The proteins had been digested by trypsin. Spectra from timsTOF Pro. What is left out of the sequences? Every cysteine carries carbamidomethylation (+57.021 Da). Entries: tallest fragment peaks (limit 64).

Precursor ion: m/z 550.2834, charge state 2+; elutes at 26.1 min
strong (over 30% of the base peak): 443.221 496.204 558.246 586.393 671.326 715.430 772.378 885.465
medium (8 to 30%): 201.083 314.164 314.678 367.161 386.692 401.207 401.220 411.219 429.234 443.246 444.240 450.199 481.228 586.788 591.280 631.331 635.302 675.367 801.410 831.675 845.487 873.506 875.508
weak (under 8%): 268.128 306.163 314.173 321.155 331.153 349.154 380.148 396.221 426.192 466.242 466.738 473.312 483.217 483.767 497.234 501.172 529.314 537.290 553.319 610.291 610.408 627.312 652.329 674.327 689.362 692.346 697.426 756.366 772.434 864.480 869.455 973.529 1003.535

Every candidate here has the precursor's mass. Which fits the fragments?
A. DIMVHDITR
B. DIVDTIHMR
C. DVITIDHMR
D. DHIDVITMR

C, DVITIDHMR. Matched b and y ion counts: 0 for A, 4 for B, 8 for C and 1 for D.

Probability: 0.99
Peak identities:
- 772.378: y6
- 671.326: y5
- 558.246: y4
- 885.465: y7
- 443.221: y3
- 386.692: y6²⁺
- 429.234: b4
- 411.219: b4-H2O
- 483.767: y8-H2O²⁺
- 426.192: y3-NH3
- 306.163: y2